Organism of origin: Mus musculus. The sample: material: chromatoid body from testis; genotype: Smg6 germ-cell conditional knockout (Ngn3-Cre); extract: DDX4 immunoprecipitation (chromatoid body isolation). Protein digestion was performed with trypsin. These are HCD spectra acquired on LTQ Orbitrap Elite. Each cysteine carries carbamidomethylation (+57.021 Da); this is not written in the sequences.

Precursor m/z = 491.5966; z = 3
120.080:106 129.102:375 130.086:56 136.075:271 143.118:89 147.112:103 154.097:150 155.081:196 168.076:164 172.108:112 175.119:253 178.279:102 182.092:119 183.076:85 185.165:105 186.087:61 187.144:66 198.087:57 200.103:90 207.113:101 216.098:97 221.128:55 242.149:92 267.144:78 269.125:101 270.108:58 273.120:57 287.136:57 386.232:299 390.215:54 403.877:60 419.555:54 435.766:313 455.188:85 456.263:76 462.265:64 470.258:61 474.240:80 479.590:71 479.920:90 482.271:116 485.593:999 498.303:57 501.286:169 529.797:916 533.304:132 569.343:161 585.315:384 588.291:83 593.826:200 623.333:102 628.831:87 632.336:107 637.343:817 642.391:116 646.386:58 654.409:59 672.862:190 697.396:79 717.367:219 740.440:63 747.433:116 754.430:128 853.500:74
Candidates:
1. QASQGMVGQLAARR: 99%
Modified residues: none
Elemental formula: C59H105N23O19S
Calculated monoisotopic mass: 1471.7678 Da
Matched intensity: 60%
From protein: RuvB-like 2 (Ruvbl2, Q9WTM5)
Order not fixed by the main ion series: G8-R13
What each peak is:
120.080 106 ?
129.102 375 ?
130.086 56 ?
136.075 271 ?
143.118 89 ?
147.112 103 ?
154.097 150 ?
155.081 196 ?
168.076 164 ?
172.108 112 a2
175.119 253 y1
178.279 102 ?
182.092 119 b2-H2O
183.076 85 b2-NH3
185.165 105 ?
186.087 61 internal QG
187.144 66 ?
198.087 57 internal SQ-H2O
200.103 90 b2
207.113 101 ?
216.098 97 internal SQ
221.128 55 ?
242.149 92 internal QL
267.144 78 ?
269.125 101 b3-H2O
270.108 58 b3-NH3
273.120 57 internal SQG
287.136 57 b3
386.232 299 y7++
390.215 54 ?
403.877 60 ?
419.555 54 ?
435.766 313 y8++
455.188 85 b5-NH3
456.263 76 y4-NH3
462.265 64 ?
470.258 61 ?
474.240 80 ?
479.590 71 ?
479.920 90 ?
482.271 116 ?
485.593 999 parent-H2O+++
498.303 57 ?
501.286 169 y9++
529.797 916 y10++
533.304 132 ?
569.343 161 ?
585.315 384 y11-NH3++
588.291 83 ?
593.826 200 y11++
623.333 102 ?
628.831 87 y12-NH3++
632.336 107 ?
637.343 817 y12++
642.391 116 ?
646.386 58 ?
654.409 59 ?
672.862 190 y13++
697.396 79 ?
717.367 219 ?
740.440 63 ?
747.433 116 ?
754.430 128 y7-NH3
853.500 74 y8-NH3